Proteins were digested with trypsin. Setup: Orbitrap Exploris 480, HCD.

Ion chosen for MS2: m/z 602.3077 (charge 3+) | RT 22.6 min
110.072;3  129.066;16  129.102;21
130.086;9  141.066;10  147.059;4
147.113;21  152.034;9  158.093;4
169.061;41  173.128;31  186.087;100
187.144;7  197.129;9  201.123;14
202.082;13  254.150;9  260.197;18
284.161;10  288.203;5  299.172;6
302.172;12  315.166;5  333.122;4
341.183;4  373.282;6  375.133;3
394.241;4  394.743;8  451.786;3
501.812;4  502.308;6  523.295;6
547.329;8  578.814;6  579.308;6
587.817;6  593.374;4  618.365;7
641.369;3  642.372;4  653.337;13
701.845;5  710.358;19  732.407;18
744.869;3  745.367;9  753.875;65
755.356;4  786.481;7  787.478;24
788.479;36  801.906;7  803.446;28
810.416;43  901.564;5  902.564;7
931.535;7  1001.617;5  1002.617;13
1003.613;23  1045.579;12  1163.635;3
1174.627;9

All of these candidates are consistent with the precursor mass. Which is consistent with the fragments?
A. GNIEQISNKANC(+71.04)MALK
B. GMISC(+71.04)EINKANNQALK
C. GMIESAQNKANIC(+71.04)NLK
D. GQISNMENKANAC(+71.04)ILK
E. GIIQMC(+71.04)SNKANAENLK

D, i.e. GQISNMENKANAC(+71.04)ILK. Matching the b and y ions to the spectrum gives 2 for A, 2 for B, 2 for C, 19 for D and 2 for E.

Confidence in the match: high
Explained peaks:
m/z 129.10: y1-H2O
m/z 130.09: y1-NH3
m/z 147.11: y1
m/z 158.09: a2
m/z 169.06: b2-NH3
m/z 173.13: int IS-CO
m/z 186.09: b2
m/z 187.14: y3²⁺
m/z 201.12: int IS
m/z 202.08: int SN
m/z 260.20: y2
m/z 299.17: b3
m/z 315.17: int ISN
m/z 333.12: int SNM
m/z 373.28: y3
m/z 375.13: int NME
m/z 523.30: y9²⁺
m/z 547.33: y4
m/z 578.81: y10-H2O²⁺
m/z 579.31: y10-NH3²⁺
m/z 587.82: y10²⁺
m/z 618.37: y5
m/z 653.34: y11²⁺
m/z 701.85: y12-NH3²⁺
m/z 710.36: y12²⁺
m/z 732.41: y6
m/z 744.87: y13-H2O²⁺
m/z 745.37: y13-NH3²⁺
m/z 753.88: y13²⁺
m/z 801.91: y14-NH3²⁺
m/z 803.45: y7
m/z 810.42: y14²⁺
m/z 931.54: y8
m/z 1045.58: y9
m/z 1174.63: y10